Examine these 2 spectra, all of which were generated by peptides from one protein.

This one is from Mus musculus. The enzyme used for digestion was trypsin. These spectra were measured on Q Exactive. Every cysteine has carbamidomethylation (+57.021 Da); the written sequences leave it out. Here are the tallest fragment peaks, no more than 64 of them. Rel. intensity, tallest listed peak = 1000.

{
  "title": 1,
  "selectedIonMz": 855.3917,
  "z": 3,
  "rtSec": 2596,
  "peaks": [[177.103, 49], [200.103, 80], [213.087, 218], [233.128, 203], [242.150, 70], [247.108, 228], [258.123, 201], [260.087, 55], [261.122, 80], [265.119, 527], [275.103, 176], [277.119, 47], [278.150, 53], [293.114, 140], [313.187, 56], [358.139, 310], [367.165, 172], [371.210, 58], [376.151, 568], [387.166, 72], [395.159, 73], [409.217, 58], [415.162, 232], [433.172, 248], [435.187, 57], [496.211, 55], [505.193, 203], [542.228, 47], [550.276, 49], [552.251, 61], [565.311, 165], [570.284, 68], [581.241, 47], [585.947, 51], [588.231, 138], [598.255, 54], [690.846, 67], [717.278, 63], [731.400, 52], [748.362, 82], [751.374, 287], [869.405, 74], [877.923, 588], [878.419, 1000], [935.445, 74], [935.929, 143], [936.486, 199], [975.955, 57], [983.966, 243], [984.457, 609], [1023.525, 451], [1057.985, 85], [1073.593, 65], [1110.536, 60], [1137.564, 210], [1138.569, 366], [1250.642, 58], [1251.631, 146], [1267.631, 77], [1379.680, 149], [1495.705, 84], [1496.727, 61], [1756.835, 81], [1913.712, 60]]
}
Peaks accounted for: 409.217 = y3 +AYR; 565.311 = y5 +GV; 751.374 = y7 +GE; 936.486 = y9 +GK; 1023.525 = y10 +S; 1137.564 = y11 +N; 1250.642 = y12 +L; 1379.680 = y13 +E; 877.923 = y16 2+ +PYD; 935.445 = y17 2+ +D; 983.966 = y18 2+ +P; 293.114 = b2 +EY; 598.255 = b5 +TGF; 935.929 = b17 2+; 869.405 = y16-NH3 2+; 275.103 = b2-H2O; 376.151 = b3-H2O; 433.172 = b4-H2O; 265.119 = a2; 213.087 = int PD; 233.128 = int PY-CO; 261.122 = int PY; 505.193 = int PYDE; 588.231 = int PDPYD; 717.278 = int PDPYDE; 878.419 = y16 2+ isotope
Peptide call: EYTGFPDPYDELNSGKGEGVAYR
Est. probability: 0.99

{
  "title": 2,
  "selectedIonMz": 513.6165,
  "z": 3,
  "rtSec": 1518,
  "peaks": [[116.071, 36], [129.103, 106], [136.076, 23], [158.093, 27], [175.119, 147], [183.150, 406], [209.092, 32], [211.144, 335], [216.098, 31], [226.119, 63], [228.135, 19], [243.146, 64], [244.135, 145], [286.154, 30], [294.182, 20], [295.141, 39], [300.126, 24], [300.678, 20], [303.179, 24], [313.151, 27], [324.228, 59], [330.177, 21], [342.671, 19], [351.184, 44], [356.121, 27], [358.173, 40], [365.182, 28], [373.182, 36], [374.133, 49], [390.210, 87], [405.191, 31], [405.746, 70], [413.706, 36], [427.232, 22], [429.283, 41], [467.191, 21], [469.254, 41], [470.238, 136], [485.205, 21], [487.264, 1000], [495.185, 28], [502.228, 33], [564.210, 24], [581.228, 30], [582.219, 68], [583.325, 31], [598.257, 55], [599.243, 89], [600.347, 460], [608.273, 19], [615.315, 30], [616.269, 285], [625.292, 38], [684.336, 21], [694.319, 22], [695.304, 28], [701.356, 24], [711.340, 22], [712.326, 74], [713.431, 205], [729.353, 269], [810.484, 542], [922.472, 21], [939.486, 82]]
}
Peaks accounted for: 175.119 = y1 +R; 303.179 = y2 +Q; 390.210 = y3 +S; 487.264 = y4 +P; 244.135 = y4 2+; 600.347 = y5 +L; 300.678 = y5 2+; 713.431 = y6 +I; 810.484 = y7 +P; 405.746 = y7 2+; 243.146 = b2 +NK; 358.173 = b3 +D; 502.228 = b5 +GS; 616.269 = b6 +N; 729.353 = b7 +L; 365.182 = b7 2+; 413.706 = b8 2+ +P; 939.486 = b9 +I; 158.093 = y1-NH3; 286.154 = y2-NH3; 373.182 = y3-NH3; 469.254 = y4-H2O; 470.238 = y4-NH3; 583.325 = y5-NH3; 226.119 = b2-NH3; 598.257 = b6-H2O; 599.243 = b6-NH3; 300.126 = b6-NH3 2+; 711.340 = b7-H2O; 712.326 = b7-NH3; 405.191 = b8-NH3 2+; 922.472 = b9-NH3; 330.177 = a3; 701.356 = a7; 183.150 = int LP-CO; 211.144 = int LP; 216.098 = int SQ; 228.135 = int NL; 295.141 = int PSQ-H2O; 313.151 = int PSQ; 324.228 = int LPI; 374.133 = int DGSN
Peptide call: NKDGSNLPILPSQR
Est. probability: 0.99

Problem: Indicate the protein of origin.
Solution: Myoferlin (Myof, Q69ZN7).